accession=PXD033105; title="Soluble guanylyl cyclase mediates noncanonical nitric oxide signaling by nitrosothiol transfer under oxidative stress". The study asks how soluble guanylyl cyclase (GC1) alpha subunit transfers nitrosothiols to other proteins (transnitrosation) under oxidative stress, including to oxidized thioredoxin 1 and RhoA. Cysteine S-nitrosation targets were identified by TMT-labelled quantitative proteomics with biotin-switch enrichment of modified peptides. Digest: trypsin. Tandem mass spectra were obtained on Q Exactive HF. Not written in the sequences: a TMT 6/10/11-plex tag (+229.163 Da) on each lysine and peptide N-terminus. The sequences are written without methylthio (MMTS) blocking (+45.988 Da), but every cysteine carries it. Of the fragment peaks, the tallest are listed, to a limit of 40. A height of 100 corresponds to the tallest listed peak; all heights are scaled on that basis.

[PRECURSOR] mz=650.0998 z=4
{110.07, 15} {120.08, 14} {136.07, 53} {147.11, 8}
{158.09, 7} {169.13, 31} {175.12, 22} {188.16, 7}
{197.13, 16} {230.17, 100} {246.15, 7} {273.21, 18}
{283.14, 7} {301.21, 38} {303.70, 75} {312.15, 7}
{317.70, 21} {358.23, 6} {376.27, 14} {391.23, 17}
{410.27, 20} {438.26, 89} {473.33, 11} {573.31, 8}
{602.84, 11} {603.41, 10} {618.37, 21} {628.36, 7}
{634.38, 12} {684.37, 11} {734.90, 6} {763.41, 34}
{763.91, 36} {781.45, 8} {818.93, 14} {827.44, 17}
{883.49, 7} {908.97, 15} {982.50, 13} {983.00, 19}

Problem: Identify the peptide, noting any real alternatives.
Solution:
* AHPVFYQGTYSQALSDAKR - 99%

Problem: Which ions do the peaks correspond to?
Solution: imm H (110.07); imm F (120.08); imm Y (136.07); y(1)-NH3 (158.09); int(PV-CO) (169.13); y(1) (175.12); int(PV) (197.13); whole tag (230.17); a(1) (273.21); b(1) (301.21); b(4)++ (317.70); b(5)++ (391.23); a(2) (410.27); b(2) (438.26); y(9)++ (602.84); y(3) (603.41); b(4) (634.38); y(10)++ (684.37); y(11)++ (734.90); y(12)++ (763.41); y(12)++ 13C (763.91); b(5) (781.45); y(13)-NH3++ (818.93); y(13)++ (827.44); y(14)++ (908.97); y(15)++ (982.50); y(15)++ 13C (983.00)